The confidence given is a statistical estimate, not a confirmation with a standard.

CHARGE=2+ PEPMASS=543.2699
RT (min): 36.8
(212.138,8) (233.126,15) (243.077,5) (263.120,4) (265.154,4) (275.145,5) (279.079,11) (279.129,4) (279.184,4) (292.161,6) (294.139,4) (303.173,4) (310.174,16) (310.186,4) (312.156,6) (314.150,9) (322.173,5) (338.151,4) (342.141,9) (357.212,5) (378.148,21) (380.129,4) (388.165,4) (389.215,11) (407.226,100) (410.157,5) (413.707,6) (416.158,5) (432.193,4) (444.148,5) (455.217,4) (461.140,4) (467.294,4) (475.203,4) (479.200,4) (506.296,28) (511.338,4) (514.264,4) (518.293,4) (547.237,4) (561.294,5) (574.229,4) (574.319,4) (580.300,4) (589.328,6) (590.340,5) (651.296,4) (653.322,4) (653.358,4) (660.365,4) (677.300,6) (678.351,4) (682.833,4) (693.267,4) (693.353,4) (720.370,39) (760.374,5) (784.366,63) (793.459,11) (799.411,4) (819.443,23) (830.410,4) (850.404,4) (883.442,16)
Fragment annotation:
310.174 y2
407.226 y3
506.296 y4
653.322 y5
784.366 y6
883.442 y7
292.161 y2-H2O
389.215 y3-H2O
589.328 y5-CH4SO
720.370 y6-CH4SO
819.443 y7-CH4SO
378.148 internal-VMM[+15.9949]
475.203 internal-MM[+15.9949]VP
479.200 internal-TVMM[+15.9949]
Suggested sequence: TTVMM[+15.9949]VPYK
Conf.: 90%
Other candidates: TTVM[+15.9949]MVPYK - 10%
Modified residues: oxidation on M5
Elemental formula: C48H80N10O14S2
Theoretical neutral mass: 1084.5297 Da
Backbone bonds with an ion: 6 of 8
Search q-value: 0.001

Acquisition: Proteins were digested with trypsin. The mass spectrometer was timsTOF Pro.